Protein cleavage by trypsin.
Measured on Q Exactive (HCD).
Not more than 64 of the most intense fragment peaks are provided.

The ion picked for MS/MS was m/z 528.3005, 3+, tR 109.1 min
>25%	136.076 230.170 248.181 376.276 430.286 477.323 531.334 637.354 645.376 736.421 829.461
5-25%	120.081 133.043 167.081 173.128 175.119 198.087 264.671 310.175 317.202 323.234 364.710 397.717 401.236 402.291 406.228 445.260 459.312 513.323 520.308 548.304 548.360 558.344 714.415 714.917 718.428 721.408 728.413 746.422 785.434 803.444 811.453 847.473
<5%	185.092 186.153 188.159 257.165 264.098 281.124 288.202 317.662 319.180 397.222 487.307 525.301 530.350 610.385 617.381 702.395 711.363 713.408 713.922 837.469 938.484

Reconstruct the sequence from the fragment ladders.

The precursor ion at m/z 528.3005 carries charge 3+, so its neutral mass is 1581.880 Da.

y series | from C-terminus | start H2O + H+ (19.018):
y1 376.276: +357.258 = K(+229.16)
y2 477.323: +101.047 = T
y3 637.354: +160.031 = C(+57.02)
y4 736.421: +99.067 = V
y5 837.469: +101.048 = T
MH+ exceeds the last y ion by 745.42, corresponding to a gap of unknown composition

b ladder from the N-terminus, baseline proton = 1.007:
b1 317.202: +316.195 = S with the terminal +229.16
b2 430.286: +113.084 = L/I
b3 531.334: +101.048 = T
b4 645.376: +114.042 = N
b5 746.422: +101.046 = T
b6 847.473: +101.051 = T

The peptide (+229.16)-SITNTTVC(+57.02)TK(+229.16) is the match, with a theoretical mass of 1581.880 Da. The mass differences alone cannot distinguish L from I.

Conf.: 0.99
Labelled peaks:
376.28 → y1
477.32 → y2
637.35 → y3
319.18 → y3 2+
736.42 → y4
837.47 → y5
317.20 → b1
430.29 → b2
531.33 → b3
645.38 → b4
746.42 → b5
847.47 → b6
459.31 → y2-H2O
310.18 → y3-H2O 2+
513.32 → b3-H2O
728.41 → b5-H2O
829.46 → b6-H2O
402.29 → a2
617.38 → a4
718.43 → a5
133.04 → imm C(cam)
230.17 → whole tag